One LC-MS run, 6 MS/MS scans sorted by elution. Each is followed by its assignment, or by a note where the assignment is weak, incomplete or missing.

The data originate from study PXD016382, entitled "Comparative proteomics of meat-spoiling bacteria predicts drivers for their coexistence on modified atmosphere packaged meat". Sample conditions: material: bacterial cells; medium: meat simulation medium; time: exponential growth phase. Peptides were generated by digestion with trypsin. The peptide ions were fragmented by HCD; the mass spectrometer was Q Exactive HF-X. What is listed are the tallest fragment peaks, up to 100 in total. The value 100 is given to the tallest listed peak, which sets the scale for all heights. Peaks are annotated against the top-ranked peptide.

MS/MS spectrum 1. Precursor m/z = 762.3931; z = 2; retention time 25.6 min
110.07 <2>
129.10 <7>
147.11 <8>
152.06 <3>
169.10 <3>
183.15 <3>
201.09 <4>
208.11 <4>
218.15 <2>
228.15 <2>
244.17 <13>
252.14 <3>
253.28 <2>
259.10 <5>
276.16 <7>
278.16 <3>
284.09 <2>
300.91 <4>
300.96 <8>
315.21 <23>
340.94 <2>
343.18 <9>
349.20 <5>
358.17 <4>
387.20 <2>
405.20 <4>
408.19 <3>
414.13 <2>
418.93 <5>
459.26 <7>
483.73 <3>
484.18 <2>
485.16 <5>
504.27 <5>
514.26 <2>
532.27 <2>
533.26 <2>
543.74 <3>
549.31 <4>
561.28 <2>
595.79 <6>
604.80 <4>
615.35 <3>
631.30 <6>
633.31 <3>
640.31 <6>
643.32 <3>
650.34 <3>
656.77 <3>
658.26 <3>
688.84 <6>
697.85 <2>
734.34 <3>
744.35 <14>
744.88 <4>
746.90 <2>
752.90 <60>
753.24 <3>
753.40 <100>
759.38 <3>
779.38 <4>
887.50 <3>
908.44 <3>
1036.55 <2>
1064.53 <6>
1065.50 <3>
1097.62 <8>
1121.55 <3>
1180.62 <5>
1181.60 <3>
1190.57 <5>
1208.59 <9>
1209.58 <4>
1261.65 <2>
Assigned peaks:
147.11	y1 +K
218.15	y2 +A
315.21	y3 +P
459.26	y5 +GS
615.35	y7 +GV
1180.62	y12
228.15	b2 +RA
343.18	b3 +D
650.34	b6 +LGH
779.38	b7 +E
908.44	b8 +E
1064.53	b10 +GV
1121.55	b11 +G
561.28	b11 2+
1208.59	b12 +S
604.80	b12 2+
688.84	b14 2+ +PA
129.10	y1-H2O
633.31	b6-NH3
1190.57	b12-H2O
595.79	b12-H2O 2+
752.90	prec-H2O 2+
110.07	H immonium
753.40	prec-H2O 2+ iso1
Sequence: RADLGHEEGVGSPAK at M+1
Match confidence: 0.99
Calculated monoisotopic mass: 1521.7536 Da
Cleavages seen: 10 of 14

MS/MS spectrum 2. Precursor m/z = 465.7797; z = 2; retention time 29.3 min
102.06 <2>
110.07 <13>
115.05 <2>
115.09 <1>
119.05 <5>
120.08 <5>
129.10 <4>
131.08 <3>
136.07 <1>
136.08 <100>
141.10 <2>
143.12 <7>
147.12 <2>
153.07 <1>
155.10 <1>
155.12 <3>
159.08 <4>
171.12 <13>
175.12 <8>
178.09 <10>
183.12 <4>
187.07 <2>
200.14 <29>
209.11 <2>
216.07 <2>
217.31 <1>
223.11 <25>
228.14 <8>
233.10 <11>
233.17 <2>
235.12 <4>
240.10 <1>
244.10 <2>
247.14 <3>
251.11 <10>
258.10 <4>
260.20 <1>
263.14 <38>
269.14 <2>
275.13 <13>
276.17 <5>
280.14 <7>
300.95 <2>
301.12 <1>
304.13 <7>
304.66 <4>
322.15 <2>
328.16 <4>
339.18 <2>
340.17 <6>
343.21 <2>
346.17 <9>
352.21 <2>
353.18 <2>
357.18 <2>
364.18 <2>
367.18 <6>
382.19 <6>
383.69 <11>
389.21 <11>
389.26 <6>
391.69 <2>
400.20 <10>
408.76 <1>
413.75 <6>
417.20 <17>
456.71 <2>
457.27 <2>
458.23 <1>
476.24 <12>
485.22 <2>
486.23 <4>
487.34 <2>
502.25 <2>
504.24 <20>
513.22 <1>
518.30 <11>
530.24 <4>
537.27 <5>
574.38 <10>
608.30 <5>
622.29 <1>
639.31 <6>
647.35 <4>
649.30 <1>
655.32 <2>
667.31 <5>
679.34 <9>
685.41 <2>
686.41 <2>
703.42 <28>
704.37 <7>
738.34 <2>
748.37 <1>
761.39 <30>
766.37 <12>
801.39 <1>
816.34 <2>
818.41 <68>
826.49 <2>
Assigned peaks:
175.12	y1 +R
487.34	y4 +AIK
574.38	y5 +S
703.42	y6 +E
352.21	y6 2+
408.76	y7 2+ +I
228.14	b2 +NI
357.18	b3 +E
685.41	y6-H2O
343.21	y6-H2O 2+
200.14	a2
457.27	prec-NH3 2+
102.06	E immonium
Sequence: NIESAIKR
Match confidence: 0.40

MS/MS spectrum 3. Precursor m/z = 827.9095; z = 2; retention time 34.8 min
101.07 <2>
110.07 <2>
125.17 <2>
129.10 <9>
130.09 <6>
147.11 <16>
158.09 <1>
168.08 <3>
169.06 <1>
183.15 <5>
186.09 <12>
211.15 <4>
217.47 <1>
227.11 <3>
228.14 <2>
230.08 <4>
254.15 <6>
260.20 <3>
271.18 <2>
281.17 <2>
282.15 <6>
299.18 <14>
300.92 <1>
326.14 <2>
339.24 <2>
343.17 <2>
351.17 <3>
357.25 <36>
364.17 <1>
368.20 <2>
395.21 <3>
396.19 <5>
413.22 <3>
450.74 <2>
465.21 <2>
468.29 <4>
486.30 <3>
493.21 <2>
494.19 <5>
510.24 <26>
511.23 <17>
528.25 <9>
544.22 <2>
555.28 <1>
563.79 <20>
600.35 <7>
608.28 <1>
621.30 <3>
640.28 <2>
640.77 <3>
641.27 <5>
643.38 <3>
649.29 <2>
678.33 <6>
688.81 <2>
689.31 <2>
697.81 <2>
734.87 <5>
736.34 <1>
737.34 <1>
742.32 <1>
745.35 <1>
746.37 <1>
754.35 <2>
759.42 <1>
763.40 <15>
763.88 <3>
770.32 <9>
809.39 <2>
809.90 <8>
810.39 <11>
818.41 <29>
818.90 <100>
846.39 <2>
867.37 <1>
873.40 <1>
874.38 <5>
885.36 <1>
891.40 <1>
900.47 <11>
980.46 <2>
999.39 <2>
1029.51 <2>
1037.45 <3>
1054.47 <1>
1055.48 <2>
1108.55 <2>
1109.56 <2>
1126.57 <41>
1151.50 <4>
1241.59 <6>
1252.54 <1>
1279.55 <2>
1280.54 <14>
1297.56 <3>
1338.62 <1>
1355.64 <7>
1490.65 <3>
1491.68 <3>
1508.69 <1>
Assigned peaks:
147.11	y1 +K
260.20	y2 +L
357.25	y3 +P
486.30	y4 +E
600.35	y5 +N
763.40	y6 +Y
900.47	y7 +H
450.74	y7 2+
1029.51	y8 +E
1126.57	y9 +P
563.79	y9 2+
1241.59	y10 +D
621.30	y10 2+
1355.64	y11 +N
678.33	y11 2+
734.87	y12 2+ +I
186.09	b2 +QG
299.18	b3 +I
413.22	b4 +N
528.25	b5 +D
891.40	b8 +PEH
1054.47	b9 +Y
1297.56	b11 +NE
649.29	b11 2+
697.81	b12 2+ +P
754.35	b13 2+ +L
129.10	y1-H2O
130.09	y1-NH3
339.24	y3-H2O
468.29	y4-H2O
1108.55	y9-H2O
555.28	y9-NH3 2+
1338.62	y11-NH3
168.08	b2-H2O
169.06	b2-NH3
281.17	b3-H2O
282.15	b3-NH3
395.21	b4-H2O
396.19	b4-NH3
510.24	b5-H2O
511.23	b5-NH3
608.28	b6-NH3
736.34	b7-H2O
873.40	b8-H2O
874.38	b8-NH3
1037.45	b9-NH3
1151.50	b10-NH3
1279.55	b11-H2O
1280.54	b11-NH3
640.28	b11-H2O 2+
640.77	b11-NH3 2+
688.81	b12-H2O 2+
689.31	b12-NH3 2+
745.35	b13-H2O 2+
101.07	a1
158.09	a2
271.18	a3
818.41	prec-H2O 2+
818.90	prec-NH3 2+
183.15	int PL-CO
211.15	int PL
227.11	int PE
228.14	int IN
230.08	int ND
343.17	int IND
364.17	int PEH
641.27	int PEHYN
770.32	int PEHYNE
110.07	H immonium
1055.48	b9 iso1
1109.56	y9-H2O iso1
Sequence: QGINDPEHYNEPLK at M+1
Match confidence: 0.99
Calculated monoisotopic mass: 1652.7794 Da
Cleavages seen: 12 of 13

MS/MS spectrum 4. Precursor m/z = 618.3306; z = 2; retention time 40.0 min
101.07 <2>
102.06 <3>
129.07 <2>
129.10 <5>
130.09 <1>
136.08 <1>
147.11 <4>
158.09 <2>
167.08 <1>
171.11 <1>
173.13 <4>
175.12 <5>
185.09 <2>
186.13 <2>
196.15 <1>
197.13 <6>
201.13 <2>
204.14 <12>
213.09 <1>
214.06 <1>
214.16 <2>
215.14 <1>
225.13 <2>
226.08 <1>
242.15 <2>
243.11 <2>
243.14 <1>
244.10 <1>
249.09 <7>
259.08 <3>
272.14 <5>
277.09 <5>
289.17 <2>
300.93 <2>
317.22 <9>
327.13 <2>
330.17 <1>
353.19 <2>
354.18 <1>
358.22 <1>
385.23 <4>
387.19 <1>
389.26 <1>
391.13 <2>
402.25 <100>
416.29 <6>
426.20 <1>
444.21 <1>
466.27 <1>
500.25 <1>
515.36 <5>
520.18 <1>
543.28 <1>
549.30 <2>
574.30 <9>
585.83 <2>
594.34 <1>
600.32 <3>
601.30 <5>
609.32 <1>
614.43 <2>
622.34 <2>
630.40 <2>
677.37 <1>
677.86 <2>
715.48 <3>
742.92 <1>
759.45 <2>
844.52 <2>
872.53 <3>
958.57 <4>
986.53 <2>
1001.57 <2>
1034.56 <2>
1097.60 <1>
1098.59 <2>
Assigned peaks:
147.11	y1 +K
204.14	y2 +G
317.22	y3 +L
416.29	y4 +V
515.36	y5 +V
614.43	y6 +V
715.48	y7 +T
844.52	y8 +E
958.57	y9 +N
277.09	b2 +M(ox)E
391.13	b3 +N
520.18	b4 +E
129.10	y1-H2O
130.09	y1-NH3
186.13	y2-H2O
213.09	b2-CH4SO
259.08	b2-H2O
327.13	b3-CH4SO
249.09	a2
585.83	prec-CH4SO 2+
609.32	prec-NH3 2+
330.17	int ETV
444.21	int NETV
102.06	E immonium
Sequence: M(ox)ENETVVVLGK at M+1
Match confidence: 0.99
Calculated monoisotopic mass: 1233.6275 Da
Cleavages seen: 9 of 10

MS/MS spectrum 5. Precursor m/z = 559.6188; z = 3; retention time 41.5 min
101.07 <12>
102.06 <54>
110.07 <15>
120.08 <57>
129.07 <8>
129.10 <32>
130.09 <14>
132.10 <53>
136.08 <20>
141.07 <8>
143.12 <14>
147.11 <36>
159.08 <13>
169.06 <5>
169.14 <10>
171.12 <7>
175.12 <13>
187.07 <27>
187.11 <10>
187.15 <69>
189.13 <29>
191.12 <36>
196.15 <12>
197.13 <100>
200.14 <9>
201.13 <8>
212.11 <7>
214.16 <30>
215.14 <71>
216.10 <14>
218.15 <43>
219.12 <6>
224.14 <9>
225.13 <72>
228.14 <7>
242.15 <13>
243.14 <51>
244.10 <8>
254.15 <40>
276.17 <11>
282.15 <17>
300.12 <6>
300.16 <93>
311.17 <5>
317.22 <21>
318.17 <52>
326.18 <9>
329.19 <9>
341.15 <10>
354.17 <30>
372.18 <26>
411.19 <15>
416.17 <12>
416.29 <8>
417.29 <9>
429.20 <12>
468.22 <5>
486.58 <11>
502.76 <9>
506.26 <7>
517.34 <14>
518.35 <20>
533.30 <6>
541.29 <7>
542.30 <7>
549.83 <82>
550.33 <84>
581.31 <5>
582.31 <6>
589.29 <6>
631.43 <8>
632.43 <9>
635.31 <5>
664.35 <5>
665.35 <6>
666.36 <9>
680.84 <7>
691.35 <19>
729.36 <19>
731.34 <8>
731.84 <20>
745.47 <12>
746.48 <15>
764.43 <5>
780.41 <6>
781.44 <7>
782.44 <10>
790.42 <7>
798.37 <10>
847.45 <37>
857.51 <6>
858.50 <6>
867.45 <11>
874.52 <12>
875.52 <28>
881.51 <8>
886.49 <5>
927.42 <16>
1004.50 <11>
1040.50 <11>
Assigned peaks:
175.12	y1 +R
780.41	y7
867.45	y8 +S
1004.50	y9 +H
502.76	y9 2+
680.84	y12 2+ +NEL
729.36	y13 2+ +P
486.58	y13 3+
219.12	b2 +AF
191.12	a2
102.06	E immonium
110.07	H immonium
120.08	F immonium
Sequence: AFPNELHSNSSFAVR at M+1
Match confidence: 0.85
Calculated monoisotopic mass: 1674.8114 Da
Cleavages seen: 6 of 14

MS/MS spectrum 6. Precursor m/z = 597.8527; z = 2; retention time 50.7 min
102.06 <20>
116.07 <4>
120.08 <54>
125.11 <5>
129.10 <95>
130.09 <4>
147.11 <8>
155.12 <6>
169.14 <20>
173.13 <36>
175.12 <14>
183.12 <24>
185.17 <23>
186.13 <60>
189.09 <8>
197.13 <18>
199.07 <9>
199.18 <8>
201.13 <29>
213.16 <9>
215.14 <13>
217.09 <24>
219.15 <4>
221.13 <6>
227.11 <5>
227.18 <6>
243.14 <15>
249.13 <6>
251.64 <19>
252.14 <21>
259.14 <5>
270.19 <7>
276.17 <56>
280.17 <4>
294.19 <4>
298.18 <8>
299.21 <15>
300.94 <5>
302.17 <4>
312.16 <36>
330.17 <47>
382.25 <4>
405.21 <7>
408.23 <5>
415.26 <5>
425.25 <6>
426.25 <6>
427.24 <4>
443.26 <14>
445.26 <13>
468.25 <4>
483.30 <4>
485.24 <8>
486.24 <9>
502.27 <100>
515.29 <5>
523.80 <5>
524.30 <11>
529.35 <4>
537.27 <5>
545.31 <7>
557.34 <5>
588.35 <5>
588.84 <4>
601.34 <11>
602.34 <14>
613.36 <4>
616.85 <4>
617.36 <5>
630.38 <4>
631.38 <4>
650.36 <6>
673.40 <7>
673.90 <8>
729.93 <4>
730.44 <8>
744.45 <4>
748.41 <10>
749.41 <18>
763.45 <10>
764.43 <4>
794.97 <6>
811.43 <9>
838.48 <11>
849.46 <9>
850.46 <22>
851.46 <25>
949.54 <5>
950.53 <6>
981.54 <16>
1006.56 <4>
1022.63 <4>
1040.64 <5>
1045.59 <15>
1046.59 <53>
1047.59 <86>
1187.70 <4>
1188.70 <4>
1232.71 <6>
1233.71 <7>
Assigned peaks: none made
Sequence: no peptide assigned